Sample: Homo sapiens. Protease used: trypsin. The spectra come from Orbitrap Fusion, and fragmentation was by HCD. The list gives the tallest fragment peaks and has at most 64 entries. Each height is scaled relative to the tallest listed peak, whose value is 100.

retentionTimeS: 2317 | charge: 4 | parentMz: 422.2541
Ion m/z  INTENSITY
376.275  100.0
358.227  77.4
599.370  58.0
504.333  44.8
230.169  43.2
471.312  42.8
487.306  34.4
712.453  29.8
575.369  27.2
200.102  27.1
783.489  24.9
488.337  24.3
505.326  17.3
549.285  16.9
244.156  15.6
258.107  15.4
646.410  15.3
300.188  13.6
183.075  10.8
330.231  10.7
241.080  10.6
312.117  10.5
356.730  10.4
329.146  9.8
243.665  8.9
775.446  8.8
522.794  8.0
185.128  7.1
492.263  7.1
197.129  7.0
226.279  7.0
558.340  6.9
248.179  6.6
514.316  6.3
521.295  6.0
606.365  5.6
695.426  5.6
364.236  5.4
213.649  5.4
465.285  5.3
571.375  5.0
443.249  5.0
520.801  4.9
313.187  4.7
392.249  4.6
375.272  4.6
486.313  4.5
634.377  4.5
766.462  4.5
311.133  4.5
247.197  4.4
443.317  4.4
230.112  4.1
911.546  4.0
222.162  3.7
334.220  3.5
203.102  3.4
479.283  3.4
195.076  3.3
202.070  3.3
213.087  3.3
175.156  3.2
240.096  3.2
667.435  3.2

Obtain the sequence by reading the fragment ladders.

The neutral mass calculated from the precursor m/z 422.2541 and charge 4+ is 1684.987 Da.

Series: y; read from: C-terminus; start: water plus a proton (19.018):
y1 376.275: +357.257 = K(+229.16)
y2 504.333: +128.058 = Q
y3 575.369: +71.036 = A
y4 646.410: +71.041 = A
y5 775.446: +129.036 = E
Beyond the last y ion, up to the whole peptide (MH+): 910.55 = a gap, not read here

Here is the b series, read from the N-terminus and starting from a proton (1.007):
b1 358.227: +357.220 = Q with the terminal +229.16
b2 471.312: +113.085 = L/I
b3 599.370: +128.058 = Q
b4 712.453: +113.083 = L/I
b5 783.489: +71.036 = A
b6 911.546: +128.057 = Q

[+229.1629]-QLQLAQEAAQK[+229.1629] matches; calculated mass 1684.988 Da. These steps cannot tell L from I.

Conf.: high
Ions assigned:
y1 +K[+229.1629] 376.275
y2 +Q 504.333
y3 +A 575.369
y4 +A 646.410
y5 +E 775.446
b1 +[+229.1629]-Q 358.227
b2 +L 471.312
b3 +Q 599.370
b4 +L 712.453
b5 +A 783.489
b6 +Q 911.546
y2-NH3 487.306
y2-NH3++ 244.156
y3-NH3 558.340
y6-H2O++ 443.249
b4-NH3 695.426
b5-NH3 766.462
a1 330.231
a2 443.317
a3 571.375
internal-LA 185.128
internal-AQ 200.102
internal-QE-CO 230.112
internal-QE-H2O 240.096
internal-QE 258.107
internal-AQE-H2O 311.133
internal-QLA 313.187
internal-AQE 329.146
tag ion 230.169